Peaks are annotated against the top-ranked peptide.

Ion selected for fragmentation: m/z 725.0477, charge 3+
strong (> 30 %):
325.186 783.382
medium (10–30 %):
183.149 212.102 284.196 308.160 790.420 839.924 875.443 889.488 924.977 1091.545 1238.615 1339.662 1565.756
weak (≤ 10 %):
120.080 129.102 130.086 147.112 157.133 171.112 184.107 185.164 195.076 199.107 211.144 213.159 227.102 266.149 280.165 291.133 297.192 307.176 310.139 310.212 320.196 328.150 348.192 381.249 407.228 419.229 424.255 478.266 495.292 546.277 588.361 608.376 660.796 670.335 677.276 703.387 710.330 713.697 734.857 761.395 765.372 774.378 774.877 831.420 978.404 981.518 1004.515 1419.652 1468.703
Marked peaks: 147.112 is y1 +K; 588.361 is y4 +RWV; 703.387 is y5 +D; 790.420 is y6 +S; 889.488 is y7 +V; 1004.515 is y8 +D; 1091.545 is y9 +S; 546.277 is y9²⁺; 1238.615 is y10 +F; 1339.662 is y11 +T; 670.335 is y11²⁺; 1468.703 is y12 +E; 734.857 is y12²⁺; 1565.756 is y13 +P; 783.382 is y13²⁺; 839.924 is y14²⁺ +L; 875.443 is y15²⁺ +A; 924.977 is y16²⁺ +V; 981.518 is y17²⁺ +I; 212.102 is b2 +NP; 325.186 is b3 +I; 424.255 is b4 +V; 495.292 is b5 +A; 608.376 is b6 +L; 129.102 is y1-H2O; 130.086 is y1-NH3; 774.378 is y13-H2O²⁺; 195.076 is b2-NH3; 307.176 is b3-H2O; 308.160 is b3-NH3; 407.228 is b4-NH3; 478.266 is b5-NH3; 184.107 is a2; 297.192 is a3; 171.112 is internal VA; 183.149 is internal PI-CO; 185.164 is internal IV-CO; 199.107 is internal PE-CO; 211.144 is internal PI; 213.159 is internal IV; 227.102 is internal PE; 284.196 is internal IVA; 310.139 is internal PET-H2O; 310.212 is internal PIV; 328.150 is internal PET; 381.249 is internal PIVA; 677.276 is internal PETFSD; 120.080 is Imm-F; 774.877 is y13-H2O²⁺ 13C
Best match: NPIVALPETFSDVSDRWVK
Confidence: 99%
Modified residues: none; Chemical formula: C99H153N25O30; Monoisotopic mass: 2172.1215 Da; Backbone bonds with an ion: 15 of 18; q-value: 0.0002

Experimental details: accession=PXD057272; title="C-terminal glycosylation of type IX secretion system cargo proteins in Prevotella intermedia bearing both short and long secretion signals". The material is from Prevotella intermedia ATCC 25611 = DSM 20706. Sample conditions: strain: ATCC 25611; medium: brain-heart infusion and tryptic soy broth with hemin, vitamin K and cysteine; time: 24 h growth. Proteolysis: trypsin. These are HCD spectra acquired on Orbitrap Fusion Lumos.